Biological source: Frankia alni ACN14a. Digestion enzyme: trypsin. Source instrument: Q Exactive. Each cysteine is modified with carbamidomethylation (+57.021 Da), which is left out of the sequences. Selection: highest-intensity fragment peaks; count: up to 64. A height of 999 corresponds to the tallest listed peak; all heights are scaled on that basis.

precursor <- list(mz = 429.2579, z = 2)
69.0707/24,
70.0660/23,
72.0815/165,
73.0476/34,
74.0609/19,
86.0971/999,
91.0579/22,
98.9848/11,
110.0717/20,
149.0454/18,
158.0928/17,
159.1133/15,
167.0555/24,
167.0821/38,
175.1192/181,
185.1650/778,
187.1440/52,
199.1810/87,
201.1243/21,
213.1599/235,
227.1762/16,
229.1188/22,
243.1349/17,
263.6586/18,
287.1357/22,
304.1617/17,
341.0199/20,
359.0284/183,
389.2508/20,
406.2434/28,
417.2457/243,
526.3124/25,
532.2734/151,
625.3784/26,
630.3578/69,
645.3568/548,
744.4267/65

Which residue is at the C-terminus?
Arginine, i.e. R.

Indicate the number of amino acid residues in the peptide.
Number of residues: 7.

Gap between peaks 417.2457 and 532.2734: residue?
A difference of 115.0277 is observed; it matches aspartate (D), residue mass 115.0269.

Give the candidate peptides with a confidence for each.
IVLDLER
Probability: 0.99

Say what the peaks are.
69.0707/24 [?],
70.0660/23 [?],
72.0815/165 [V immonium],
73.0476/34 [?],
74.0609/19 [?],
86.0971/999 [L/I immonium],
91.0579/22 [?],
98.9848/11 [?],
110.0717/20 [?],
149.0454/18 [?],
158.0928/17 [y1-NH3],
159.1133/15 [?],
167.0555/24 [?],
167.0821/38 [?],
175.1192/181 [y1],
185.1650/778 [a2],
187.1440/52 [?],
199.1810/87 [?],
201.1243/21 [int(LD-CO)],
213.1599/235 [b2],
227.1762/16 [?],
229.1188/22 [int(LD)],
243.1349/17 [int(LE)],
263.6586/18 [?],
287.1357/22 [y2-NH3],
304.1617/17 [y2],
341.0199/20 [?],
359.0284/183 [?],
389.2508/20 [?],
406.2434/28 [?],
417.2457/243 [y3],
526.3124/25 [?],
532.2734/151 [y4],
625.3784/26 [?],
630.3578/69 [?],
645.3568/548 [y5],
744.4267/65 [y6]